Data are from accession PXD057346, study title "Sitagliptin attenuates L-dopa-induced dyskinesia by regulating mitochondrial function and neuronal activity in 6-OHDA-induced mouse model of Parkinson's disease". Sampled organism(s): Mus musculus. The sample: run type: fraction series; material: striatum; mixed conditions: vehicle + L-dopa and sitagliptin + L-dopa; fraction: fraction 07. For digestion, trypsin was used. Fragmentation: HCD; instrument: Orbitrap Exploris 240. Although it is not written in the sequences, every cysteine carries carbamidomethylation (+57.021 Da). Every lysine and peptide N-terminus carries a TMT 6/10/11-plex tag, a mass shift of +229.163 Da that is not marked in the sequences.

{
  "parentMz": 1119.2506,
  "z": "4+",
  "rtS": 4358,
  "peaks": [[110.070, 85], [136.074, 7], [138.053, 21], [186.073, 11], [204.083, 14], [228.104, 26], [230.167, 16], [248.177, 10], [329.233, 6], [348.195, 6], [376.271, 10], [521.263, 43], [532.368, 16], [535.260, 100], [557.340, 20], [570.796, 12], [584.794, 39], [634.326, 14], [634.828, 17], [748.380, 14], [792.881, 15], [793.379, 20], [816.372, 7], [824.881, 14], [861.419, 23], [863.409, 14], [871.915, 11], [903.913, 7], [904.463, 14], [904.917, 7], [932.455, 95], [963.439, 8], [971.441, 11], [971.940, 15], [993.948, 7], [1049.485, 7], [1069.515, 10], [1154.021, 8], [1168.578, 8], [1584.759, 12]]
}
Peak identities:
mz,ion
110.070,Imm-H
136.074,Imm-Y
230.167,intact tag
329.233,b1
376.271,y1
532.368,y2
535.260,b8 2+
557.340,b3
584.794,b9 2+
634.326,b10 2+
634.828,b10 2+ isotope
748.380,b12 2+
861.419,b6
863.409,b14 2+
904.463,a7
904.917,b15-H2O 2+
932.455,b7
971.441,b16 2+
971.940,b16 2+ isotope
1049.485,b18 2+
1069.515,b8
1168.578,b9
Top hit: VIDCSGAHVVLDDDTDVGYVEDGTPCGPSM[Oxidation]M[Oxidation]CLDRK
Probability correct: 90%
Mods: oxidation on M30 and oxidation on M31; Formula: C179[13C]8H299N47[15N]2O67S5; Calculated monoisotopic mass: 4473.0309 Da; Precursor mass error: -12.9 ppm; Cleavages seen: 13 of 35; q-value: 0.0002; Organism: Mus musculus; Measured neutral mass: 4472.973 Da; Order not fixed by the main ion series: I2-D3, C4-G6, L11-D12, T15-D16, V17-G18, Y19-D34